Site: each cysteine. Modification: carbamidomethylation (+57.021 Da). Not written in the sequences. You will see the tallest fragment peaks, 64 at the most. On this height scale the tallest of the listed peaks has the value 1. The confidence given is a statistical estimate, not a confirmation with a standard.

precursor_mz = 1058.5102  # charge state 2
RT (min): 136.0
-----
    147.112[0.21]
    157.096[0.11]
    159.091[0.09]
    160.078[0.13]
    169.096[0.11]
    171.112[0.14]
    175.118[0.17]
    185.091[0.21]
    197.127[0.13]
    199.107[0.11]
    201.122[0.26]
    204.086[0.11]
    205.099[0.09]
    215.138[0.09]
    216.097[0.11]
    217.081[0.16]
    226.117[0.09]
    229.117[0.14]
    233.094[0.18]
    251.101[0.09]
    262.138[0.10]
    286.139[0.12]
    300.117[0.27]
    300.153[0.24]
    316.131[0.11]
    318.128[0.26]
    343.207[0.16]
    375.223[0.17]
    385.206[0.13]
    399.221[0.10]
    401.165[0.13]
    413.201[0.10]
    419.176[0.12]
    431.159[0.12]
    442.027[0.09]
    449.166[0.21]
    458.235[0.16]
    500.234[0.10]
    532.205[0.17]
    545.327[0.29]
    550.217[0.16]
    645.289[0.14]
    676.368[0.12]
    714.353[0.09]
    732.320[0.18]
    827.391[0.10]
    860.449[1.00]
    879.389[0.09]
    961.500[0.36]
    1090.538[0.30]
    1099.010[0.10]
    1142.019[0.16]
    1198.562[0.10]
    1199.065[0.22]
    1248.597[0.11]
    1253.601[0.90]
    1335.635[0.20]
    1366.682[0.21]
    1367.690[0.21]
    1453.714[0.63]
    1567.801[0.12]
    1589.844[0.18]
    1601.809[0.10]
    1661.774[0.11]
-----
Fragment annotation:
* 147.112 = y1 +K
* 262.138 = y2 +D
* 375.223 = y3 +L
* 545.327 = y5 +GL
* 676.368 = y6 +M
* 860.449 = y8 +PS
* 961.500 = y9 +T
* 1090.538 = y10 +E
* 1253.601 = y11 +Y
* 1366.682 = y12 +I
* 1453.714 = y13 +S
* 233.094 = b2 +MT
* 449.166 = b4 +TD
* 550.217 = b5 +T
* 316.131 = b3-H2O
* 431.159 = b4-H2O
* 532.205 = b5-H2O
* 645.289 = b6-H2O
* 732.320 = b7-H2O
* 205.099 = a2
* 157.096 = internal PS-CO
* 171.112 = internal GL
* 185.091 = internal PS
* 197.127 = internal TL-H2O
* 199.107 = internal TP
* 201.122 = internal LS
* 215.138 = internal TL
* 217.081 = internal TD
* 229.117 = internal LD
* 286.139 = internal TPS
* 300.117 = internal TTD-H2O
* 318.128 = internal TTD
* 399.221 = internal GLLD
* 419.176 = internal TTDT
* 1367.690 = y12 iso1
Suggested sequence: MTTDTLSIYETPSMGLLDK
ID confidence: almost certain, 99%
Runners-up: none found
Monoisotopic mass: 2115.0116 Da
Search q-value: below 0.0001
Organism: Sparus aurata

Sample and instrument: The sample derives from Sparus aurata. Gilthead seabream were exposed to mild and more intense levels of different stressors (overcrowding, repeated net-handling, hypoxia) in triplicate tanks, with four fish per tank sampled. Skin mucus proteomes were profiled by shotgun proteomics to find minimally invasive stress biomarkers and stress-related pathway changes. Conditions of this sample: material: skin mucus; treatment: hypoxia. The proteins were cleaved with trypsin. Spectra from Q Exactive.